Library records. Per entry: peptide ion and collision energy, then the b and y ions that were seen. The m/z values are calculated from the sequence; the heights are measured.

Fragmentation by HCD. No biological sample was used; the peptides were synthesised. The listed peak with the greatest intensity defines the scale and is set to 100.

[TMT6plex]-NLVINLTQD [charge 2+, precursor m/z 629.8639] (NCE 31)
134.04 5 y1+
262.10 28 y2+
344.21 5 b1+
363.15 12 y3+
457.30 20 b2+
556.37 79 b3+
669.45 58 b4+
783.49 100 b5+
896.58 43 b6+
997.62 30 b7+

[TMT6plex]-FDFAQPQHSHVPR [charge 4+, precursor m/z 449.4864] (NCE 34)
175.12 8 y1+
272.17 31 y2+
298.17 2 y5++
319.84 7 y8+++
366.70 18 y6++
371.24 12 y3+
377.24 7 b1+
430.73 3 y7++
479.25 43 y8++
492.27 100 b2+
508.30 15 y4+
595.33 31 y5+
639.33 74 b3+
710.37 31 b4+
732.39 29 y6+
838.43 3 b5+
860.45 7 y7+
957.50 3 y8+

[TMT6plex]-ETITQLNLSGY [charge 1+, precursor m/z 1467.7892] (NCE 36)
182.08 1 y1+
239.10 1 y2+
359.21 46 b1+
460.26 90 b2+
573.34 63 b3+
674.39 70 b4+
802.45 100 b5+
915.53 40 b6+
1029.58 44 b7+
1142.66 6 b8+
1229.69 2 b9+

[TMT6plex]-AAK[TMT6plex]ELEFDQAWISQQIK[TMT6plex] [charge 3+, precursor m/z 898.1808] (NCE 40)
301.21 10 b1+
365.25 4 b3++
372.24 7 b2+
376.28 59 y1+
429.78 23 b4++
486.32 12 b5++
489.36 29 y2+
550.84 30 b6++
617.42 16 y3+
624.37 9 b7++
681.89 100 b8++
729.50 5 b3+
745.48 7 y4+
745.92 52 b9++
781.43 28 b10++
832.51 28 y5+
858.54 7 b4+
874.47 2 b11++
945.59 11 y6+
971.63 4 b5+
1100.67 5 b6+
1131.67 3 y7+
1202.71 1 y8+
1247.74 1 b7+
1362.77 6 b8+
1490.83 2 b9+
1561.86 1 b10+

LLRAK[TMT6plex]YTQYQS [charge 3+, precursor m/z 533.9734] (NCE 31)
106.05 7 y1+
234.11 4 y2+
397.17 2 y3+
406.29 2 b5++
487.82 13 b6++
538.34 15 b7++
602.37 100 b8++
683.91 52 b9++
687.37 2 y9++
747.94 17 b10++

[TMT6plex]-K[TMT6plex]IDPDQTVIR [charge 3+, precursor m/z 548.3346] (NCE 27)
175.12 9 y1+
294.22 4 b1++
350.76 3 b2++
408.27 100 b3++
514.31 11 b5++

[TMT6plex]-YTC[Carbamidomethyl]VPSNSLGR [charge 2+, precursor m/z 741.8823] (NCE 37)
175.12 85 y1+
232.14 15 y2+
345.22 15 y3+
393.23 69 b1+
432.26 15 y4+
494.28 38 b2+
546.30 8 y5+
654.31 92 b3+
730.38 85 y7+
753.38 100 b4+
829.45 15 y8+
989.48 15 y9+
1051.51 8 b7+
1090.53 31 y10+
1138.54 8 b8+
1308.65 15 b10+

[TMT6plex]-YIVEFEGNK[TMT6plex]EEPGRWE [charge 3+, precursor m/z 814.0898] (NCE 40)
148.06 3 y1+
334.14 10 y2+
393.23 100 b1+
490.24 3 y3+
506.32 54 b2+
547.26 3 y4+
605.39 26 b3+
630.33 3 y8++
644.32 69 y5+
687.35 2 y9++
715.86 7 y10++
734.43 31 b4+
769.93 3 b9++
773.36 9 y6+
780.39 1 y11++
834.46 5 b10++
853.92 3 y12++
881.50 7 b5+
898.98 5 b11++
902.40 5 y7+
918.44 2 y13++
967.98 3 y14++
976.01 2 b13++
1010.54 5 b6+
1024.52 1 y15++
1067.56 2 b7+
1181.60 2 b8+
1430.72 1 y10+